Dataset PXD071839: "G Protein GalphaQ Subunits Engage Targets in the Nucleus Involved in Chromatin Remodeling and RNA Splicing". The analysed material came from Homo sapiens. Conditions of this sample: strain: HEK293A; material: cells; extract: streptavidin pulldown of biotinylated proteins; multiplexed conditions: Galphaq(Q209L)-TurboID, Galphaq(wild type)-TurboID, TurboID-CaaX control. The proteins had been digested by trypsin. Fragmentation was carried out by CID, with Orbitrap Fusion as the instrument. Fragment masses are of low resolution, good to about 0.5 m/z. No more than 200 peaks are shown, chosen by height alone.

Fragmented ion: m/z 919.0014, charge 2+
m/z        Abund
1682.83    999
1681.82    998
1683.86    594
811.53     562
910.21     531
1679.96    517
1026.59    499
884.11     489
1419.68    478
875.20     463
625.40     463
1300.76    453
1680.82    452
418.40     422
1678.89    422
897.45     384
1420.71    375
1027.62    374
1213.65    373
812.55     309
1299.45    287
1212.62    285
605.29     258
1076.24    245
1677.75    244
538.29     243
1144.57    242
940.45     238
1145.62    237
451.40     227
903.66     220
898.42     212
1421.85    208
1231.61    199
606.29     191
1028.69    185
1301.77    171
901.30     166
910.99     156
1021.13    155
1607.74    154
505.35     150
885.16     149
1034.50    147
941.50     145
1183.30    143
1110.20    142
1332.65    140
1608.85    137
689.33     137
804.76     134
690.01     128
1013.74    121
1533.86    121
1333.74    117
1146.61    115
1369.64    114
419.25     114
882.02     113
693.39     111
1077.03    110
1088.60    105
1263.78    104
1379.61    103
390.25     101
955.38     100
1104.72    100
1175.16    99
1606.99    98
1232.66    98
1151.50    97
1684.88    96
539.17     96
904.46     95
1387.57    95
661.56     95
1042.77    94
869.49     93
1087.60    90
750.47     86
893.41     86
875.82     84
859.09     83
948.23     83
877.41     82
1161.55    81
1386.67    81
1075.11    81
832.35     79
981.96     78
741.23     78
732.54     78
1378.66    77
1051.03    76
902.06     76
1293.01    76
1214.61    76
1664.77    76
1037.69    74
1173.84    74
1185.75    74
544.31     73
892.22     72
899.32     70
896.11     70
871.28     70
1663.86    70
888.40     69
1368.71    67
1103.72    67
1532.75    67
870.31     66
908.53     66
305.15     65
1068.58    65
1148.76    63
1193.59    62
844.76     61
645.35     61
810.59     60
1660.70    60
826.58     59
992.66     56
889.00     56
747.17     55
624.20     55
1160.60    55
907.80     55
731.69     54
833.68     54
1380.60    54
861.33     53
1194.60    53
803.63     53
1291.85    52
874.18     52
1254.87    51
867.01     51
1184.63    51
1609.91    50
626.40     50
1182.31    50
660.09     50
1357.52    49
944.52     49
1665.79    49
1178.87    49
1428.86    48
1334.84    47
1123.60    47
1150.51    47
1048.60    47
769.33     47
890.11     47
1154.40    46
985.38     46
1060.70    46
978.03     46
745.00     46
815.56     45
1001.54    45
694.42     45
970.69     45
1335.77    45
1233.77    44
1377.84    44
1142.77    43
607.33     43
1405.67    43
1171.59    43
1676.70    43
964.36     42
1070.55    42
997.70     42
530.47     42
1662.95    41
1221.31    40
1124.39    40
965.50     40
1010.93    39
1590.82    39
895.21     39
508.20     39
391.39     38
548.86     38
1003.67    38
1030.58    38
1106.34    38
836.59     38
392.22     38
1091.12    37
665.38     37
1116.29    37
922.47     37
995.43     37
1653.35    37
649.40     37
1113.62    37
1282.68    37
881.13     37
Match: [TMTpro]-LSTSGFEWSSK[TMTpro] (firm, 99%)
Modified residues: a TMTpro tag on the N-terminus and a TMTpro tag on K11
Molecular formula: C71[13C]14H131N15[15N]4O25
Calculated monoisotopic mass: 1835.9915 Da
Explained intensity: 30%
Backbone bonds with an ion: 10 of 10
Source protein: Protein AHNAK2 (AHNAK2, Q8IVF2)
Protein positions: 4633-4643
Order not fixed by the main ion series: none
Fragment ions:
m/z 390.25: a1+
m/z 418.40: b1+
m/z 419.25: b1+ M+1
m/z 451.40: y1+
m/z 505.35: b2+
m/z 538.29: y2+
m/z 539.17: y2+ M+1
m/z 625.40: y3+
m/z 626.40: y3+ M+1
m/z 665.38: a4+
m/z 693.39: b4+
m/z 694.42: b4+ M+1
m/z 750.47: b5+
m/z 811.53: y4+
m/z 812.55: y4+ M+1
m/z 869.49: a6+
m/z 897.45: b6+
m/z 898.42: b6+ M+1
m/z 910.21: p-H2O++
m/z 922.47: y5-H2O+
m/z 940.45: y5+
m/z 941.50: y5+ M+1
m/z 1026.59: b7+
m/z 1027.62: b7+ M+1
m/z 1070.55: y6-NH3+
m/z 1087.60: y6+
m/z 1144.57: y7+
m/z 1184.63: a8+
m/z 1212.62: b8+
m/z 1231.61: y8+
m/z 1232.66: y8+ M+1
m/z 1332.65: y9+
m/z 1333.74: y9+ M+1
m/z 1368.71: b10-H2O+
m/z 1386.67: b10+
m/z 1419.68: y10+
m/z 1420.71: y10+ M+1